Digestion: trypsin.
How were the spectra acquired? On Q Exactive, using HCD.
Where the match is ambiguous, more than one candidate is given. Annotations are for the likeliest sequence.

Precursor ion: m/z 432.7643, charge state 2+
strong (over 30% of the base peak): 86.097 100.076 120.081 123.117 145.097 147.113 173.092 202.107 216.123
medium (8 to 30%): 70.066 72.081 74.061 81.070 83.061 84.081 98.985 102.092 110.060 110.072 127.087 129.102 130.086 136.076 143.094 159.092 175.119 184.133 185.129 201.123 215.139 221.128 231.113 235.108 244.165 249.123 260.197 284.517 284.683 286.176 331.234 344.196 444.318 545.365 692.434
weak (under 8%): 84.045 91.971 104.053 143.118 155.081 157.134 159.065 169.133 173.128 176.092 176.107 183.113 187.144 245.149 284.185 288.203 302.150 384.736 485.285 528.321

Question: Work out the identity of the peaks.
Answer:
m/z 74.06: immonium T
m/z 84.08: immonium K-NH3
m/z 86.10: immonium L/I
m/z 120.08: immonium F
m/z 129.10: y(1)-H2O
m/z 130.09: y(1)-NH3
m/z 145.10: a(2)
m/z 147.11: y(1)
m/z 155.08: b(2)-H2O
m/z 173.09: b(2)
m/z 260.20: y(2)
m/z 286.18: internal-TLA
m/z 302.15: b(3)-H2O
m/z 331.23: y(3)
m/z 444.32: y(4)
m/z 545.37: y(5)
m/z 692.43: y(6)

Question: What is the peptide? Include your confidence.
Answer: ATFTLALK
Est. probability: 0.99